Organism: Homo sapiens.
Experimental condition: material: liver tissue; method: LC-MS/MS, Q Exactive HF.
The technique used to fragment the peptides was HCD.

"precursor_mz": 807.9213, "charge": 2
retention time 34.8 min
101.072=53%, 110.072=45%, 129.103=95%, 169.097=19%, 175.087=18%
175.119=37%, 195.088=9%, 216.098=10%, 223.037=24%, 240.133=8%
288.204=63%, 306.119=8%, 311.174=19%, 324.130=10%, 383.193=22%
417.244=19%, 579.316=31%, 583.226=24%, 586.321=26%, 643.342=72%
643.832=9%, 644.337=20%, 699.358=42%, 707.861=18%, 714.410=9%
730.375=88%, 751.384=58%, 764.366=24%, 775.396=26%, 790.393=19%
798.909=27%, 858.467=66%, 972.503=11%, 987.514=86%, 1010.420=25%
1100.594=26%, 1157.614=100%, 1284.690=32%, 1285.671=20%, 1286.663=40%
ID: LSQEGLEKSPEEIR
Match confidence: 99%
Molecular formula: C68H115N19O26
Error: +1.2 ppm
Share of listed intensity explained: 64%
Backbone bonds with an ion: 12 of 13
Precursor neutral mass: 1613.828 Da
Stretches of unproven order: P10-E11
Assigned peaks:
y10: 1157.614
y6: 730.375
y8: 987.514
y5: 643.342
y7: 858.467
y2: 288.204
y13 2+: 751.384
immonium Q: 101.072
y12-NH3 2+: 699.358
y11: 1286.663
y1: 175.119
y10 2+: 579.316
prec-H2O 2+: 798.909
y9: 1100.594
b3-H2O: 311.174
y3: 417.244
y12 2+: 707.861
b9: 972.503
int(SQ): 216.098
y11 2+: 643.832